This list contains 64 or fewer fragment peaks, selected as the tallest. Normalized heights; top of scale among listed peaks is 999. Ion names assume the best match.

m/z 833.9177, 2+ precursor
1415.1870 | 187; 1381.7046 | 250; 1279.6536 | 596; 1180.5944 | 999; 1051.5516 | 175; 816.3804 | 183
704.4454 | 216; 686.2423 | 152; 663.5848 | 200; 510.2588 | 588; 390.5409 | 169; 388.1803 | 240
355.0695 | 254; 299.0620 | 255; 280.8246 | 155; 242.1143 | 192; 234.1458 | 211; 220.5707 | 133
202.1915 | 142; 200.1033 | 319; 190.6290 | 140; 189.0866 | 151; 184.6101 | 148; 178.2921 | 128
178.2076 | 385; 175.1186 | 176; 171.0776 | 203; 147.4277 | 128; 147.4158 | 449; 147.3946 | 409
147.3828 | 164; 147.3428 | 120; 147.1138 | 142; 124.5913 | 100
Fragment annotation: y1 at 147.1138, b2-H2O at 171.0776, b2 at 189.0866, internal-AQ at 200.1033, y2 at 234.1458, b3-H2O at 242.1143, b4 at 388.1803, y4 at 510.2588, y9 at 1051.5516, y10 at 1180.5944, y11 at 1279.6536
Peptide: STAQVENSNLIEFSK
Assignment confidence: 0.99
Next best: nothing close
Precursor mass error: -0.1 ppm
Cleavages seen: 7 of 14
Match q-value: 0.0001
Source protein: Interleukin-1 receptor-associated kinase 4-like (LOC113500756, A0A7E5W9X9)
Location: 202-216
Species: Trichoplusia ni
Neutral mass: 1665.821 Da
Stretches of unproven order: S1-T2, A3-Q4, N7-I11, E12-F13

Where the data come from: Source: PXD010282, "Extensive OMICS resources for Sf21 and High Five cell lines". The study covers Spodoptera frugiperda and Trichoplusia ni. Experimental condition: strain: High Five; material: cells; extract: tryptic peptides, high pH reversed-phase prefractionated; method: MaxQuant Andromeda peak list, HCD FTMS. The protein sample was treated with trypsin for digestion. Fragments with a clear isotope pattern were recalculated as singly charged ions.